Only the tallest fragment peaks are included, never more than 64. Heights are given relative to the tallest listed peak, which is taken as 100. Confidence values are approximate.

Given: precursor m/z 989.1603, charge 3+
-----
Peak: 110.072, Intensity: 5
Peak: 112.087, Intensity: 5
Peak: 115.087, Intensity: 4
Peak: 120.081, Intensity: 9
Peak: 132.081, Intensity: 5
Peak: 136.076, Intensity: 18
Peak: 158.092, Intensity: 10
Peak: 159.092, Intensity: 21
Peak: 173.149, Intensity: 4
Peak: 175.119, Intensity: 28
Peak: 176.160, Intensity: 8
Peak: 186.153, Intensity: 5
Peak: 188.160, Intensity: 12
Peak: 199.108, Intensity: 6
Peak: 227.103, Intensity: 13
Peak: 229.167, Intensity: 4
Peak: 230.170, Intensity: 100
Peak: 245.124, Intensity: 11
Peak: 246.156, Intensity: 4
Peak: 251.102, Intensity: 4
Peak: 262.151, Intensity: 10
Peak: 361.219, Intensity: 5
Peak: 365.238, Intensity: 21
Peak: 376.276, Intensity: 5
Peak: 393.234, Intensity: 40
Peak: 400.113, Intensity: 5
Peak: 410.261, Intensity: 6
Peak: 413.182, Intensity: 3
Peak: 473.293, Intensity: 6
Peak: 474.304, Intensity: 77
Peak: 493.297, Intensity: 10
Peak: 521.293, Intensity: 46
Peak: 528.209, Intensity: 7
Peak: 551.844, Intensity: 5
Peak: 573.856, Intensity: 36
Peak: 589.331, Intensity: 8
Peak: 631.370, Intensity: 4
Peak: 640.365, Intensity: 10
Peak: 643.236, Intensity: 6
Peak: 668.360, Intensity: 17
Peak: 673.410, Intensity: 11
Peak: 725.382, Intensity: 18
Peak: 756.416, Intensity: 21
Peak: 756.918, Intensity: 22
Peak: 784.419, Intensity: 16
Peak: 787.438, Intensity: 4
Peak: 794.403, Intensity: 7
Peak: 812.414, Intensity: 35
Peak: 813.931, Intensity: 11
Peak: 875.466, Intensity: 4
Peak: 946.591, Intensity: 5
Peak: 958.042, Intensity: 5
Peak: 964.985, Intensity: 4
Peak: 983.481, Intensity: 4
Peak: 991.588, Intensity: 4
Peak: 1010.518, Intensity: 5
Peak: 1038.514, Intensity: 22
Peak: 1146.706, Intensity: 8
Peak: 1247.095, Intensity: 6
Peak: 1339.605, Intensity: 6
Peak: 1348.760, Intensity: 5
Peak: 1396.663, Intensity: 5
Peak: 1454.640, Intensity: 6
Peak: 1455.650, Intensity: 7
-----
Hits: {"[+229.1629]-YQFGSPEWDDYSDTVK[+229.1629]DLVSR": "very strong"}
Calculated mass: 2964.4547 Da
Matched intensity: 88%
Cleavages seen: 17 of 20
Residues the ladder does not order: P6-E7, W8-D9, T14-V15
Ions assigned: immonium R-NH3 at 112.09; immonium F at 120.08; immonium Y at 136.08; y1-NH3 at 158.09; immonium W at 159.09; y1 at 175.12; internal PE-CO at 199.11; internal PE at 227.10; whole tag at 230.17; y2-NH3 at 245.12; internal YS at 251.10; y2 at 262.15; y3 at 361.22; a1 at 365.24; b1 at 393.23; internal PEW at 413.18; internal K[+229.1629]D at 473.29; y4 at 474.30; a2 at 493.30; b2 at 521.29; internal PEWD at 528.21; y8++ at 573.86; y5 at 589.33; y9++ at 631.37; a3 at 640.37; internal PEWDD at 643.24; b3 at 668.36; internal DTVK[+229.1629] at 673.41; b4 at 725.38; y11++ at 756.42; y11++ iso1 at 756.92; a5 at 784.42; b5-H2O at 794.40; b5 at 812.41; y12++ at 813.93; y6 at 946.59; parent-NH3+++ at 983.48; a7 at 1010.52; b7 at 1038.51; y8 at 1146.71; b9 at 1339.61; y10 at 1348.76; b10 at 1454.64; b10 iso1 at 1455.65

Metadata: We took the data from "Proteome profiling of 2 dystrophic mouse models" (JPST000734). The sample was prepared from Mus musculus. Sample details: strain: C57BL/6 background; material: tibialis anterior muscle; health: mixed: healthy and Duchenne muscular dystrophy models; time: 80 weeks of age; multiplexed genotypes: wild type, mdx, mdx52 (3 mice each); fraction: IEF fraction 21. The sample was digested using trypsin. Precursors were fragmented using HCD; instrument: Q Exactive.